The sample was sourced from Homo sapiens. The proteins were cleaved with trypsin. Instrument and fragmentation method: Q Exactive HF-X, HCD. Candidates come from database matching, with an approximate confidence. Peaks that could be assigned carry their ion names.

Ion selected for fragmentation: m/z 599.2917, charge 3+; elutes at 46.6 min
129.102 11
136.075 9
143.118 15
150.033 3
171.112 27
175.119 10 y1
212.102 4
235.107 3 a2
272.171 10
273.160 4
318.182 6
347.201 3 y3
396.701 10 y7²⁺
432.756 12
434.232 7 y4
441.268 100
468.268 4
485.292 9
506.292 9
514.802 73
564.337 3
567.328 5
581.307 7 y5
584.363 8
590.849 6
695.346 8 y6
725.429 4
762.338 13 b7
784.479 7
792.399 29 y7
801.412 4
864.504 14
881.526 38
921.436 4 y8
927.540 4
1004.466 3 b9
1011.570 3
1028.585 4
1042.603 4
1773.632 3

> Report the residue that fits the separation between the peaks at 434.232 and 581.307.
Delta = 147.075; match: phenylalanine (F) (residue mass 147.068).

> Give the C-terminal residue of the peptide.
R, that is, arginine.

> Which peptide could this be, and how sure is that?
FDAKGNEIEPNFSATR
Probability correct: 99%

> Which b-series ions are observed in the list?
b7 and b9.

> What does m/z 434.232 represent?
The ion y4 gives the peak at m/z 434.232; it corresponds to the last 4 residues (SATR), charge 1+.

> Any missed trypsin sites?
The enzyme failed to cut after K4, giving a count of 1.